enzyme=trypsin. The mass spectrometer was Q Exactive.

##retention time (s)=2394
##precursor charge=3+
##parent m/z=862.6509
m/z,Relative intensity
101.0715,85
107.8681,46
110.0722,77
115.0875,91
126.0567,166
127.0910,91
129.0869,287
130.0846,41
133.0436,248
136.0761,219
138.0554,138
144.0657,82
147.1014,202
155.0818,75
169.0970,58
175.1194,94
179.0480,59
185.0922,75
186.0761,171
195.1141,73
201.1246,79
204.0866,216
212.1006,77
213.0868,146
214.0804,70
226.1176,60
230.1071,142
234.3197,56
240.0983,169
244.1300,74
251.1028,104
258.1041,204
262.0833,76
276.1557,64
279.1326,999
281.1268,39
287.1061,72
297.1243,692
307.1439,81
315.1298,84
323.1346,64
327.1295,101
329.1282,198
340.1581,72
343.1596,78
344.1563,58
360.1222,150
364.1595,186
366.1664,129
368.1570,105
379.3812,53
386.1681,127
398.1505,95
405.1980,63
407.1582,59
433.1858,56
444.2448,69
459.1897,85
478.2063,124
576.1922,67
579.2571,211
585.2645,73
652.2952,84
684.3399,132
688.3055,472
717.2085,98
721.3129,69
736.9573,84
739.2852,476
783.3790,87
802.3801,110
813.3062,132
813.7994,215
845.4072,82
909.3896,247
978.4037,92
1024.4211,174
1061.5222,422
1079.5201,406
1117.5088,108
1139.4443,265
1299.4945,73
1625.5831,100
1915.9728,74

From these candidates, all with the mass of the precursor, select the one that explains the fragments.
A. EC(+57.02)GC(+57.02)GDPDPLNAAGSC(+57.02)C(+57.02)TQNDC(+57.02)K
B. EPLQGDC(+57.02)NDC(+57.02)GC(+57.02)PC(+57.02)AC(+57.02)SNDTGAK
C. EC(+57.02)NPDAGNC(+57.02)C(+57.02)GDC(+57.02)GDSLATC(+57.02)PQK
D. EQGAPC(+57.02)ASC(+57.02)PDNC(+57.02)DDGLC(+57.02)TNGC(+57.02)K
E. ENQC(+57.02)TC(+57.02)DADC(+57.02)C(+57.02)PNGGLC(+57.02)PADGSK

D
Totals of matched b and y ions: 1 for A, 0 for B, 0 for C, 14 for D and 0 for E.

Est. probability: 99%
Assigned peaks:
immonium Q: 101.0715
y1-NH3: 130.0846
immonium C(cam): 133.0436
GAP internal: 226.1176
b2-H2O: 240.0983
b2: 258.1041
y5-H2O^2: 281.1268
b3-H2O: 297.1243
y2: 307.1439
b3: 315.1298
PDN internal: 327.1295
APC(+57.02) internal: 329.1282
y3: 364.1595
b4-H2O: 368.1570
b4: 386.1681
y4: 478.2063
PC(+57.02)ASC(+57.02) internal: 576.1922
y5: 579.2571
y6: 739.2852
y14^2: 813.3062
y8: 909.3896
y9: 1024.4211
y10: 1139.4443
y11: 1299.4945
y14: 1625.5831